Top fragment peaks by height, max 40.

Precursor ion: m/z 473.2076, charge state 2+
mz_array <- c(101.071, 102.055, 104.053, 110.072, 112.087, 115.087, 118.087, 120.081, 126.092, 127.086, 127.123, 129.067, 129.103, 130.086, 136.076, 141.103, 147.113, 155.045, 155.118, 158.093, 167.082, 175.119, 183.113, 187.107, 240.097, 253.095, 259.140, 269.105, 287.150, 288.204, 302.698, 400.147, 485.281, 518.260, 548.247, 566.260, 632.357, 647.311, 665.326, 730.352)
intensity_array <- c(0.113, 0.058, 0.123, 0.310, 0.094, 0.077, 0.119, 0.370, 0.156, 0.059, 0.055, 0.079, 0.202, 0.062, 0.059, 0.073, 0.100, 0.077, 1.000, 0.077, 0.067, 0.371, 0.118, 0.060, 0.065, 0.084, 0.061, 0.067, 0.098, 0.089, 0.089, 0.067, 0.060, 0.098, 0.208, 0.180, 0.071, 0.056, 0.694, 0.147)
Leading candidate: S[Phospho]IFREDV (0.80) / S[Phospho]LFGEANK (0.10)
The fragments do not clearly separate these candidates.
Observed mass: 944.401 Da
Fragment assignments (top candidate):
* 118.087 = y1
* 518.260 = y4
* 665.326 = y5
* 647.311 = y5-18
* 183.113 = b2-98
* 730.352 = b6-98
* 253.095 = a2
* 548.247 = internal-FRED
* 102.055 = Imm-E
* 112.087 = Imm-R-17
* 120.081 = Imm-F

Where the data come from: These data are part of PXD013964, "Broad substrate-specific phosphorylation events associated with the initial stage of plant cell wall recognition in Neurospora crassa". Source species: Neurospora crassa. Experimental condition: strain: FGSC 2489; genotype: wild type; medium: Vogel's salts, pre-grown on 2% sucrose; treatment: cellobiose; dose: 0.5%; time: 2 minute; extract: IMAC phosphopeptide enrichment. Proteins were subjected to digestion with trypsin. Acquisition was done on Q Exactive.